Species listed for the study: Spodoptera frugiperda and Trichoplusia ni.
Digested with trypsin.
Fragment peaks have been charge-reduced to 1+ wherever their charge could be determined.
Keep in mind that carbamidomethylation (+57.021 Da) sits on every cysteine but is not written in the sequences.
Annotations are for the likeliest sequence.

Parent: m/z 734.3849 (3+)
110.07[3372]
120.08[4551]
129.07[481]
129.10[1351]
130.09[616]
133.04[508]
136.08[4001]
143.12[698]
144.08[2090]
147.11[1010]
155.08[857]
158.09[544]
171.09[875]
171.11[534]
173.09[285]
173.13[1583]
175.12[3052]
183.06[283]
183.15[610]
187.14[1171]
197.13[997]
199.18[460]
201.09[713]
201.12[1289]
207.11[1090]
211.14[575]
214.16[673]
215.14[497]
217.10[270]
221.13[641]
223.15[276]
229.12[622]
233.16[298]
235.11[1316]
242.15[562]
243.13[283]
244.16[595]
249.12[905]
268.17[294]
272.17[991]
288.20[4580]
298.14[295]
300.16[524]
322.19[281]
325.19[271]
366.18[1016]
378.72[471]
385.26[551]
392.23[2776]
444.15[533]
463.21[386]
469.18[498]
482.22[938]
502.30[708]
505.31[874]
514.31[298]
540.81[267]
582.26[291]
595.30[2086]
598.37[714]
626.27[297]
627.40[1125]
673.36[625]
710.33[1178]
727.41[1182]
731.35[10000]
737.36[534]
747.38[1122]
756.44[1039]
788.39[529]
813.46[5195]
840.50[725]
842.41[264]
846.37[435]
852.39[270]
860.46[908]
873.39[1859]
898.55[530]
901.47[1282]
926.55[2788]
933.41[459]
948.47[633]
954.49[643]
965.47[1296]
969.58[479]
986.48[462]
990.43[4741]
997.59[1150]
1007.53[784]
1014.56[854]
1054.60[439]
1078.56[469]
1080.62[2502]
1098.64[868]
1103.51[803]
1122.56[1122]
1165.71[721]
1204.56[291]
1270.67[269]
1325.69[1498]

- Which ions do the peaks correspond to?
  y6 (731.35); b7 (813.46); y9 (990.43); y2 (288.20); immonium F (120.08); y1 (175.12); b8 (926.55); b10-H2O (1080.62); b2-NH3^2+ (144.08); int DI-CO (201.12); int TL-CO (187.14); b5 (627.40); b6 (756.44); y6^2+ (366.18); int TL-H2O (197.13); int AT-H2O (155.08); y10 (1103.51); int GL-CO (143.12); b18-H2O^2+ (948.47); int DI (229.12); int PL-CO (183.15); int PL (211.14); int GLA (242.15); y1-NH3 (158.09); int GL (171.11); int DPAC (444.15); a8 (898.55); int LEG (300.16); immonium C(cam) (133.04); int TL (215.14); b6^2+ (378.72); y8 (933.41); y7 (846.37); b4 (514.31); y11 (1204.56); int AT (173.09); int LE (243.13); b10-H2O^2+ (540.81)

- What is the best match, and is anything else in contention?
  RFPLLEGLATLGSDPACDIR [99%]

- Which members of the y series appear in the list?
  y1, y2, y6, y7, y8, y9, y10 and y11.

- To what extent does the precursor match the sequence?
  Taking 734.3843 as the calculated m/z, the error equals +0.8 ppm.

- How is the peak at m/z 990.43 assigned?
  The annotation at m/z 990.43 is y9, which stands for the last 9 residues (GSDPACDIR), charge 1+.